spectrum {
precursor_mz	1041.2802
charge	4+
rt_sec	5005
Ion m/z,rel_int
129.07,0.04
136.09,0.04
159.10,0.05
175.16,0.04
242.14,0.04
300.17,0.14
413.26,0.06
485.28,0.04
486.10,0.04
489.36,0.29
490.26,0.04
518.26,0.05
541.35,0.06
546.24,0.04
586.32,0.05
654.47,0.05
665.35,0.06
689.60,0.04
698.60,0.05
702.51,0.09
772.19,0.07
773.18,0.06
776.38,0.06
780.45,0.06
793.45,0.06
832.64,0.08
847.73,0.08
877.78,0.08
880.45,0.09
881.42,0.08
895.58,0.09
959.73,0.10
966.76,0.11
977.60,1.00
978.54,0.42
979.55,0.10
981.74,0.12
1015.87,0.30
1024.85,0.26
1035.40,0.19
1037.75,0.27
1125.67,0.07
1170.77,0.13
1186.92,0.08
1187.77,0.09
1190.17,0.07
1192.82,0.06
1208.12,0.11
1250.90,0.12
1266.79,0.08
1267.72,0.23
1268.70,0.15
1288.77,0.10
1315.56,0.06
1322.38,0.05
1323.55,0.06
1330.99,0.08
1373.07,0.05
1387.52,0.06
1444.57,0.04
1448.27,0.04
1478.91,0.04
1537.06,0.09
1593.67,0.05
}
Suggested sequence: GEILQIVNREDPNWWQASHVKEGGSAGLIPSQFLEEK
ID confidence: probable
Modified residues: none
Molecular formula: C186H285N51O58
Theoretical neutral mass: 4161.0920 Da
Matched intensity: 51%
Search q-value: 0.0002
Taxon: Homo sapiens
Neutral mass: 4161.092 Da
Fragment assignments:
- 518.26: y4
- 665.35: y5
- 793.45: y6
- 880.45: y7
- 977.60: y8
- 489.36: y8++
- 1448.27: y26++
- 1208.12: y32+++
- 1288.77: y34+++
- 300.17: b3
- 413.26: b4
- 541.35: b5
- 654.47: b6
- 1267.72: b11
- 1478.91: b13
- 1315.56: b22++
- 877.78: b22+++
- 1537.06: b28++
- 1593.67: b29++
- 129.07: y1-H2O
- 776.38: y6-NH3
- 895.58: y17++ or y24+++
- 1250.90: y33+++ or b21++
- 978.54: y8 iso1
- 1268.70: b11 iso1

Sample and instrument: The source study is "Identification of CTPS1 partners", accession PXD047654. Sample source (organism): Homo sapiens. Proteolytic enzyme: trypsin. MS2 spectra: HCD, acquired on Orbitrap Fusion. Fragment m/z values are accurate only to about 0.5.